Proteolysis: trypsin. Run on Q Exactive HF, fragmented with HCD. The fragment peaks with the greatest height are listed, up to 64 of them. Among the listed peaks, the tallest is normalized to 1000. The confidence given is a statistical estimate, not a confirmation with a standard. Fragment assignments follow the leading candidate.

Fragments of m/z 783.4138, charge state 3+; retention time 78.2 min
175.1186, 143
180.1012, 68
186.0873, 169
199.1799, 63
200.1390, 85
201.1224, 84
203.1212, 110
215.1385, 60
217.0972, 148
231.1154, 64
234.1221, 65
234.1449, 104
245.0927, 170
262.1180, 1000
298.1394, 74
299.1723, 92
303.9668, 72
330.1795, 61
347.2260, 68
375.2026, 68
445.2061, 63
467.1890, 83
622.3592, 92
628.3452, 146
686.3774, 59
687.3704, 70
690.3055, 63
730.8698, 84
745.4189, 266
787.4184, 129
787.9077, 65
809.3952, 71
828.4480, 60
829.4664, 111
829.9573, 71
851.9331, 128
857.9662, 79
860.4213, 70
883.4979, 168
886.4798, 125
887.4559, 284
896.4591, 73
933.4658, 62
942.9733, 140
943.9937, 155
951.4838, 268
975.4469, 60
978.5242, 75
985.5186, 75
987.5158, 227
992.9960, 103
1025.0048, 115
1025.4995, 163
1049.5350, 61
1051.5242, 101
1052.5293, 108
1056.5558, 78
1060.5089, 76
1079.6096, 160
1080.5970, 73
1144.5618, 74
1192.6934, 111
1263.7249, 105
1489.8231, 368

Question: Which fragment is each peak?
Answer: 234.1449 y2; 347.2260 y3; 622.3592 y5; 1079.6096 y9; 1192.6934 y10; 1263.7249 y11; 1489.8231 y13; 745.4189 y13^2; 829.4664 y15^2; 857.9662 y16^2; 886.4798 y17^2; 943.9937 y18^2; 987.5158 y19^2; 262.1180 b2; 375.2026 b3; 978.5242 y19-H2O^2; 245.0927 b2-NH3; 445.2061 b4-NH3; 992.9960 b19-NH3^2; 1049.5350 b20-NH3^2; 234.1221 a2; 201.1224 internal-IS; 215.1385 internal-IT; 298.1394 internal-APE

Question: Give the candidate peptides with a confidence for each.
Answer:
  FNISN[+0.9840]GGPAPEAITDKIFQISK (prob. 0.95)

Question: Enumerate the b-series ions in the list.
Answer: b2 and b3.

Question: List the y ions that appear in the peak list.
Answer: y2, y3, y5, y9, y10, y11, y13, y15, y16, y17, y18 and y19.